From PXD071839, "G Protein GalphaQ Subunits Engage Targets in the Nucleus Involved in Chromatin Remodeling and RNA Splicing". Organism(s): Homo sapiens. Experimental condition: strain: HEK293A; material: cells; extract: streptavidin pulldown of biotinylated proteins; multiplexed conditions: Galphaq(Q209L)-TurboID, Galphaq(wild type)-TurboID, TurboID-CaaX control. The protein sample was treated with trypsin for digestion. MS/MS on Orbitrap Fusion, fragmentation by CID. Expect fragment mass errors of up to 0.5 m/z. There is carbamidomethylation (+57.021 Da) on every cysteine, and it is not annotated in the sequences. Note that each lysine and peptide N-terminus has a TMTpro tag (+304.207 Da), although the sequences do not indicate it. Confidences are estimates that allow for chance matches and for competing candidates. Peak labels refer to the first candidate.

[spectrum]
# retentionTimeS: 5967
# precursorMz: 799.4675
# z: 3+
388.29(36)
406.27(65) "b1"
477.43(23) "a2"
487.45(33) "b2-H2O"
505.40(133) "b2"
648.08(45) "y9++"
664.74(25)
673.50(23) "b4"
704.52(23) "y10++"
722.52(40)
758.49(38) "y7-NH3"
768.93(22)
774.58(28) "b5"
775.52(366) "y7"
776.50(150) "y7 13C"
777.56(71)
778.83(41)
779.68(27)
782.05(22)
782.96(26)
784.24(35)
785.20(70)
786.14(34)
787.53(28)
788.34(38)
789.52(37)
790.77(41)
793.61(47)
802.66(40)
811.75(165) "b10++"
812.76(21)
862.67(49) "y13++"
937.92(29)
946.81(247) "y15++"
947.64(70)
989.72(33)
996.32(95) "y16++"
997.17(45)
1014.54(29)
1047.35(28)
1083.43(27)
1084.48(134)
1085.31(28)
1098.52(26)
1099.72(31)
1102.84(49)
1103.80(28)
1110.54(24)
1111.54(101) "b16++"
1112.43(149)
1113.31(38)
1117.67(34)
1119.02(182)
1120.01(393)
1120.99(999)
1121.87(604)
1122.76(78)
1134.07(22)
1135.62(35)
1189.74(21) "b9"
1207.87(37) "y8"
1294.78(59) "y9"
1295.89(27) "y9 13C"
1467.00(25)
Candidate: TVPATSQLSKPGTTMLR
Confidence: very high
Alternatives: none
Molecular formula: C92[13C]14H184N24[15N]4O31S
Calculated mass: 2395.3754 Da
Explained intensity: 31%
Bonds covered: 9 of 16
Source protein: YEATS domain-containing protein 2 (YEATS2, Q9ULM3)
Protein's organism: Homo sapiens
Neutral mass: 2395.381 Da
Stretches of unproven order: P3-A4, S6-Q7, P11-L16